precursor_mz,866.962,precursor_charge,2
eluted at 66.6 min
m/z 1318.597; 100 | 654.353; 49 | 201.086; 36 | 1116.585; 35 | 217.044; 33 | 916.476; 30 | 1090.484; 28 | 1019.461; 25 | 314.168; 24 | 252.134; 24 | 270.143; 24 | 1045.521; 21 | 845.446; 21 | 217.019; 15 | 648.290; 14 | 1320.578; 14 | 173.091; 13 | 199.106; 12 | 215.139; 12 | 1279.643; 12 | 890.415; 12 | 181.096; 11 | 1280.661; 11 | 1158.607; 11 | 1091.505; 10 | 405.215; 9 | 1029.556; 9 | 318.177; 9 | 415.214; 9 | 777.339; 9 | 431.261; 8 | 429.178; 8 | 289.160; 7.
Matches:
* ALPTAYSIASAQQLNGK, probability 0.90
Formula: C76H125N21O25 | Theoretical neutral mass: 1731.9155 Da | Bonds covered: 7 of 16 | Protein match: Bifunctional purine biosynthesis protein PurH (purH, Q8DWK8) | Location: 228-244 | Species: Streptococcus mutans | Neutral mass: 1731.909 Da | Order taken from the database: A1-A5, S10-Q13, N15-K17
Peak annotations:
y3 318.177
y4 431.261
y8 845.446
y9 916.476
y10 1029.556
y11 1116.585
y12 1279.643
Likely also present: AEITPMAEIETEENR, 2+, precursor 866.91. Ions: b2 201.086, y2 289.160, b3 314.168, b4 415.214, y5 648.290, y7 890.415, y8 1019.461, y9 1090.484

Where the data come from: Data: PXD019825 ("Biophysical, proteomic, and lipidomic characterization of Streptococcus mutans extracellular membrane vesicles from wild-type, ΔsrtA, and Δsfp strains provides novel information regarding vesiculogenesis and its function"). The biological material was derived from Streptococcus mutans serotype C. Sample details: material: cytoplasmic membrane; medium: Terleckyj defined medium; genotype: srtA deletion. The proteins underwent trypsin digestion. MS used: Q Exactive HF.